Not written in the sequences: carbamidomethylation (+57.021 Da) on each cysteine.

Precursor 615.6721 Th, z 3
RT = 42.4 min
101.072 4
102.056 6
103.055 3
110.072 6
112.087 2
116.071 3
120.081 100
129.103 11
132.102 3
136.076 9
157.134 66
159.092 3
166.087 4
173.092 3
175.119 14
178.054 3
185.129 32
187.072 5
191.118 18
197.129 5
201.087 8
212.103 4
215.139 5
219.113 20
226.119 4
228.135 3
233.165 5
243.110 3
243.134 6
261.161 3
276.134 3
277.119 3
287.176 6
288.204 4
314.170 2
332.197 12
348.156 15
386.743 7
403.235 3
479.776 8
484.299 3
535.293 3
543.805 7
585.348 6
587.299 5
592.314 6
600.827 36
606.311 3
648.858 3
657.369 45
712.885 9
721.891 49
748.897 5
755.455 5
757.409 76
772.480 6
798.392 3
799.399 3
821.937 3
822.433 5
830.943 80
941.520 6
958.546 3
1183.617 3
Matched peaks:
ion	m/z
y(1) +R	175.119
y(2) +L	288.204
y(7)	772.480
y(7)^2+	386.743
y(9) +GE	958.546
y(9)^2+	479.776
y(10)^2+ +Q	543.805
y(11)^2+ +N	600.827
y(12)^2+ +I	657.369
y(13)^2+ +E	721.891
y(14)^2+ +A	757.409
y(15)^2+ +F	830.943
b(2) +AL	185.129
b(3) +F	332.197
b(4) +A	403.235
y(4)-NH3	484.299
y(5)-NH3	585.348
y(7)-NH3	755.455
y(9)-NH3	941.520
y(10)-NH3^2+	535.293
y(11)-NH3	1183.617
y(11)-NH3^2+	592.314
y(12)-NH3^2+	648.858
y(13)-H2O^2+	712.885
y(14)-NH3^2+	748.897
y(15)-H2O^2+	821.937
y(15)-NH3^2+	822.433
a(2)	157.134
int. AE-CO	173.092
int. GE	187.072
int. FA-CO	191.118
int. IT-H2O	197.129
int. AE	201.087
int. IT	215.139
int. FA	219.113
int. IN	228.135
int. LF-CO	233.165
int. NQ	243.110
int. EI	243.134
int. LF	261.161
int. AEI	314.170
int. FAE	348.156
imm(Q)	101.072
imm(E)	102.056
imm(R-NH3)	112.087
imm(F)	120.081
Best candidate: ALFAEINQGEGITGRLR - 0.99
Monoisotopic mass: 1843.9904 Da
Precursor error: +2.2 ppm
Observed mass: 1843.994 Da
Cleavage: one end was not made by the enzyme
Residues the ladder does not order: A1-L2, G9-E10, G11-R15

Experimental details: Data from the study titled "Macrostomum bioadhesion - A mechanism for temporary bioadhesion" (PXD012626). The analysed material came from Macrostomum lignano. Experimental condition: strain: DV1; material: tail tissue; extract: deglycosylated. Proteolysis was carried out with Lys-N. The instrument was Q Exactive, and the fragmentation method was HCD.